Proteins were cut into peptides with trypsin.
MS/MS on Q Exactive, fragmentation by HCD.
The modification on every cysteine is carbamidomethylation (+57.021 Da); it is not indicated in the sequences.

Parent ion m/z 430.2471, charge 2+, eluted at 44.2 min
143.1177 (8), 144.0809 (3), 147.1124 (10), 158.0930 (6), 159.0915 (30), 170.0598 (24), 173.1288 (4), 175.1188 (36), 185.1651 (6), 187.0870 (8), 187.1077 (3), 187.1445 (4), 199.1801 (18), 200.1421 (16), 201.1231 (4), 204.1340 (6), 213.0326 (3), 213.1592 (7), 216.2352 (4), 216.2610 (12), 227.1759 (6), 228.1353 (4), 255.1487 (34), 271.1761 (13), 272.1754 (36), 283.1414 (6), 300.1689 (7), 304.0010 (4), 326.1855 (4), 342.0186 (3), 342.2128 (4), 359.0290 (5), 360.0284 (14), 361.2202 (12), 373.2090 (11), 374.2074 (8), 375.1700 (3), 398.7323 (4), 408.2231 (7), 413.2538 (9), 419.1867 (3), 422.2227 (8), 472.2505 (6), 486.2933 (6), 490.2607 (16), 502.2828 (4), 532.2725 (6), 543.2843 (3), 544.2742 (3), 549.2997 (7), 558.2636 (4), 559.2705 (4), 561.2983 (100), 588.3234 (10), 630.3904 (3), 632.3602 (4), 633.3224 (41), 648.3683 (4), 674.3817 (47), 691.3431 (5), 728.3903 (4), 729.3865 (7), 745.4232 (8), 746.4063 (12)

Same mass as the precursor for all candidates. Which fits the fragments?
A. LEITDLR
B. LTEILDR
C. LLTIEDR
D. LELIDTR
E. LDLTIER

LLTIEDR (C).

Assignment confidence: very high
Peaks accounted for: 175.1188 -> y_1 | 419.1867 -> y_3 | 532.2725 -> y_4 | 633.3224 -> y_5 | 746.4063 -> y_6 | 227.1759 -> b_2 | 158.0930 -> y_1-NH3 | 728.3903 -> y_6-H2O | 729.3865 -> y_6-NH3 | 199.1801 -> a_2
Likely co-fragmented peptide: WLAESVR, charge 2, m/z 430.74; its peaks: 300.1689 -> b_2 | 361.2202 -> y_3 | 490.2607 -> y_4 | 561.2983 -> y_5 | 674.3817 -> y_6